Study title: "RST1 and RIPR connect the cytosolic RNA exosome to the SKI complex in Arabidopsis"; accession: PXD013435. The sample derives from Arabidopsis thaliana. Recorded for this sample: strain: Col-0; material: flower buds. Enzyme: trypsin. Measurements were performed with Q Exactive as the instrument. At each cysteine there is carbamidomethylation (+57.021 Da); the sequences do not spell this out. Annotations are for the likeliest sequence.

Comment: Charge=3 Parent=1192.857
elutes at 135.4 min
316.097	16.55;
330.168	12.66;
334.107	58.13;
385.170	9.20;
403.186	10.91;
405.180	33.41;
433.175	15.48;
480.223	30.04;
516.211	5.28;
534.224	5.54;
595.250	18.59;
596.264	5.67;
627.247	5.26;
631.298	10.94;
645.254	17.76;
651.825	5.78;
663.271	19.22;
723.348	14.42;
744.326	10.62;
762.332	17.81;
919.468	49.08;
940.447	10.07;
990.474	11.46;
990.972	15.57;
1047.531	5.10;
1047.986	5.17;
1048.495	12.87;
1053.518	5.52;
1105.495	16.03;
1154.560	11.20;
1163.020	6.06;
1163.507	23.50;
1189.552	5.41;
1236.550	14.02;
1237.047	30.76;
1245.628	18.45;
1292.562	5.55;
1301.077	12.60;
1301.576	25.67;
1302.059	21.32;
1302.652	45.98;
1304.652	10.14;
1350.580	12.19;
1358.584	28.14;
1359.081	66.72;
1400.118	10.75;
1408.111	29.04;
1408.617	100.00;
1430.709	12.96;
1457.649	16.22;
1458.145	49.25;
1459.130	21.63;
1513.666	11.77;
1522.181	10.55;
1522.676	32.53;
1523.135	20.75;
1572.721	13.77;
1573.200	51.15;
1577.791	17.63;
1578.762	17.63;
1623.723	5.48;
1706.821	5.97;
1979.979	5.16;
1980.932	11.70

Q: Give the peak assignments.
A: y23++ iso1 1359.081 | b3 334.107 | y25++ iso1 1458.145 | y8 919.468 | y12 1302.652 | a4 405.180 | y26++ iso1 1522.676 | y21++ iso1 1237.047 | y4 480.223 | y24++ 1408.111 | y23++ 1358.584 | y22++ iso1 1301.576 | b6 663.271 | y5 595.250 | y11 1245.628 | b7 762.332 | b6-H2O 645.254 | y14 1577.791 | b3-H2O 316.097 | y25++ 1457.649 | y19++ 1105.495 | y17++ iso1 990.972 | b4 433.175 | y6 723.348 | y21++ 1236.550 | y27++ 1572.721 | y13 1430.709 | internal VTE 330.168 | y22++ 1301.077 | y26-NH3++ 1513.666 | y17++ 990.474 | internal SDVT 403.186 | b7-H2O 744.326 | y26++ 1522.181 | y20++ 1163.020 | y15 1706.821 | y12++ 651.825 | y22-NH3++ 1292.562 | b5 534.224 | b5-H2O 516.211 | y18++ 1047.986 | y9 1047.531

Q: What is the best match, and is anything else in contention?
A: MSDVTEVVDEFDDDSWEFQGPTQPVKDSMSR (almost certain)